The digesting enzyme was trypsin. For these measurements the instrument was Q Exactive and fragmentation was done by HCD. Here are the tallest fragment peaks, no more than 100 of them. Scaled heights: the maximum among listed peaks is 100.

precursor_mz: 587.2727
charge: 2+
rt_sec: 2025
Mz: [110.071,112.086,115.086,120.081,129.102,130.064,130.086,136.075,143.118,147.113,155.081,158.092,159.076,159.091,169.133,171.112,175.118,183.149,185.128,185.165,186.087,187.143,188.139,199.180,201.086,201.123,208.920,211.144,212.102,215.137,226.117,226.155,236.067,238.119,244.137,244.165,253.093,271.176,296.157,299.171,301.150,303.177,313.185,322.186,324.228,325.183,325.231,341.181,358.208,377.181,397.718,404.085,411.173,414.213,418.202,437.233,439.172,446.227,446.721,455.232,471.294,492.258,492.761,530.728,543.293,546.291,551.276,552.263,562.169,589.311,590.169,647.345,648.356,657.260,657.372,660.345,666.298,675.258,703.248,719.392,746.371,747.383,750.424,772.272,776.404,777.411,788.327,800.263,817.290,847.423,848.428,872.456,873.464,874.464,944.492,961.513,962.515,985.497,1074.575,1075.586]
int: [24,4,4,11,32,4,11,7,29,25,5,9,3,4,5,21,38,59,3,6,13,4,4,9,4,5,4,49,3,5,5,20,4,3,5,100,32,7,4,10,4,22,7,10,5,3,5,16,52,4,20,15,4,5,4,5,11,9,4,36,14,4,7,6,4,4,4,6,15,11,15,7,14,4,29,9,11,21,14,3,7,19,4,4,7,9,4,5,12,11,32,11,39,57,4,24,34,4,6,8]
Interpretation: LC[+47.9847]DHWLNPK
Match probability: 90%
Molecular formula: C51H76N14O16S | Share of listed intensity explained: 36% | Bonds covered: 8 of 8 | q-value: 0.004 | Precursor neutral mass: 1172.531 Da | Order not shown by the fragments: none
Fragment annotation:
| m/z | ion |
|---|---|
| 244.165 | y2 |
| 358.208 | y3 |
| 455.232 | y7(2+) |
| 129.102 | y1-H2O |
| 657.372 | y5 |
| 147.113 | y1 |
| 110.071 | H immonium |
| 675.258 | a5 |
| 226.155 | y2-H2O |
| 397.718 | y6(2+) |
| 341.181 | y3-NH3 |
| 404.085 | int(C[+47.9847]DH) |
| 590.169 | int(C[+47.9847]DHW) |
| 703.248 | b5 |
| 471.294 | y4 |
| 130.086 | y1-NH3 |
| 439.172 | int(DHW) |
| 446.227 | y7-H2O(2+) |
| 530.728 | y8(2+) |
| 414.213 | int(WLN) |
| 446.721 | y7-NH3(2+) |
| 159.091 | W immonium |